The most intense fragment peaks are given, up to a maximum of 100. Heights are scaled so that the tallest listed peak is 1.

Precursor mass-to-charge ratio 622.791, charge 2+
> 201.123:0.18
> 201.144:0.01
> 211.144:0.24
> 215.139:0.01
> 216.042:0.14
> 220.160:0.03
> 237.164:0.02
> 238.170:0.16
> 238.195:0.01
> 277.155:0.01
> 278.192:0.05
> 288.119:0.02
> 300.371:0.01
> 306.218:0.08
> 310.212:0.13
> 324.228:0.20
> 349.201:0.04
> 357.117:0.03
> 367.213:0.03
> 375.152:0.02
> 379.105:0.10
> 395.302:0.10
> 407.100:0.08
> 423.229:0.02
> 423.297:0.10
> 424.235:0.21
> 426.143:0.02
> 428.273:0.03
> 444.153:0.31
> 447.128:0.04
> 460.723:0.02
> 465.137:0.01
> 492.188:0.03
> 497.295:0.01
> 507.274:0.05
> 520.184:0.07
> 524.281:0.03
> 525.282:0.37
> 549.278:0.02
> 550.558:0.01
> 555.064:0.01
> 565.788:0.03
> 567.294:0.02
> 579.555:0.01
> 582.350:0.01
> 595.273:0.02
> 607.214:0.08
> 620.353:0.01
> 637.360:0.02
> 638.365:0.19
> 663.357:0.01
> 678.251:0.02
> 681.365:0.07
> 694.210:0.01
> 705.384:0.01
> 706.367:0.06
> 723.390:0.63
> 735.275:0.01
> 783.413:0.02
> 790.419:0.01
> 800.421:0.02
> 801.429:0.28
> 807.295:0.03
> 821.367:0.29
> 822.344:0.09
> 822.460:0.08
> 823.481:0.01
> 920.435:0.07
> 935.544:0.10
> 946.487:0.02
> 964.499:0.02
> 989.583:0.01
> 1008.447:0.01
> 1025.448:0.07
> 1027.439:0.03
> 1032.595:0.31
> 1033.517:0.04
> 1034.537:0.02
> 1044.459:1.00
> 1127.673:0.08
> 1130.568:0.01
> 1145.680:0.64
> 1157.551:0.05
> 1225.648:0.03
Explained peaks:
y8: 1044.459
y5: 525.282
b3: 444.153
y7: 801.429
y4: 424.235
y6: 638.365
b2: 201.123
y2: 238.170
immonium Y(ph): 216.042
b4: 607.214
int(IY[Phospho]Y): 520.184
y5-H2O: 507.274
y9: 1157.551
y3-H2O: 349.201
y2-H2O: 220.160
y8-NH3: 1027.439
y3: 367.213
b3-H2O: 426.143
int(TGES): 375.152
int(TGE): 288.119
y7-H2O: 783.413
y6-H2O: 620.353
Sequences that fit:
* SIY[Phospho]YITGESK[Label:2H(4)] (high, 99%)
Modified residues: phosphorylation on Y3 and a SILAC label on K10
Elemental formula: C53H78[2H]4N11O21P
Share of listed intensity explained: 43%
Neutral mass: 1243.567 Da
Order not shown by the fragments: S9-K10

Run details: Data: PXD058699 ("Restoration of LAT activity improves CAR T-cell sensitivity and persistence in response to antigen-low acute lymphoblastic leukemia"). The sample under study is from Homo sapiens. Proteins were digested with trypsin. Instrument | Q Exactive HF-X. Note that fragments of known charge are reported as if singly charged.